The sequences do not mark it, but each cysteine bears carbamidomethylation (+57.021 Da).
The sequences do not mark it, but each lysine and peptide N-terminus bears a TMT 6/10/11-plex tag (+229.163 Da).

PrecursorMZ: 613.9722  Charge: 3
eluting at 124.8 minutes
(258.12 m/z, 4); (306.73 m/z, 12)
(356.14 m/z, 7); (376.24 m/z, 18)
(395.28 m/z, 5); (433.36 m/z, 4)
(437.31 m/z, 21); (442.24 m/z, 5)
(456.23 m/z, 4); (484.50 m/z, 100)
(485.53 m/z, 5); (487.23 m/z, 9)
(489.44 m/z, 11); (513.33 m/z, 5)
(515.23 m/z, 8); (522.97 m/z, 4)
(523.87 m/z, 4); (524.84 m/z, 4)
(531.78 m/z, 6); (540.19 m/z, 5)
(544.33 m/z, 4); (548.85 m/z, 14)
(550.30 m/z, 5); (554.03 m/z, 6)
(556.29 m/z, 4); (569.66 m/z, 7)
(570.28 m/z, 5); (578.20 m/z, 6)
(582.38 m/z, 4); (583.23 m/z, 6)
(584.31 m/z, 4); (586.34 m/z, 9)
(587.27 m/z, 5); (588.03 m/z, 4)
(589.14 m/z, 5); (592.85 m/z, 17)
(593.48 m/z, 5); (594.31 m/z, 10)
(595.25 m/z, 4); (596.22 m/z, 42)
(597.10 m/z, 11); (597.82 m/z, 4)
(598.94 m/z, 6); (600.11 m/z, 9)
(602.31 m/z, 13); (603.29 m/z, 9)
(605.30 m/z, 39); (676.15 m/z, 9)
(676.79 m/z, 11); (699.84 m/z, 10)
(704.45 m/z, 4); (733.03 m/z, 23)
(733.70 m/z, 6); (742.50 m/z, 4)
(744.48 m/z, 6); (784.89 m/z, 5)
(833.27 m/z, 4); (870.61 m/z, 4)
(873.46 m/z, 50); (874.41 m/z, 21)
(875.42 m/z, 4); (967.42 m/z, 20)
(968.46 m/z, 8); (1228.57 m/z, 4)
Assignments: 484.50 [y8 2+]; 873.46 [b6]; 437.31 [b6 2+]; 874.41 [b6 M+1]; 967.42 [y8]; 548.85 [y9 2+]; 306.73 [y5 2+]; 594.31 [y5-H2O]; 487.23 [b3]; 968.46 [y8 M+1]; 515.23 [y4]; 356.14 [b2-H2O]; 744.48 [b5]; 550.30 [b8 2+]; 1228.57 [b9]; 258.12 [y4 2+]
Possible sequences: {"SGLEQEPEEPPGWR": "99%"}
Theoretical neutral mass: 1838.9002 Da; Precursor mass error: -2.9 ppm; Backbone bonds with an ion: 6 of 13; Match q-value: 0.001; Source protein: Rho guanine nucleotide exchange factor 1 (Arhgef1, Q9Z1I6)

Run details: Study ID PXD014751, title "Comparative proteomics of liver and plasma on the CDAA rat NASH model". This one is from Rattus norvegicus. Experimental condition: strain: Han Wistar (RjHan:WI); time: 12 weeks on diet; diet: CDAA and CSAA animals mixed in one TMT plex. Proteins were digested with trypsin. Which instrument and fragmentation? Orbitrap Fusion Lumos and CID. Low-resolution MS/MS; allow 0.5 m/z on fragment masses.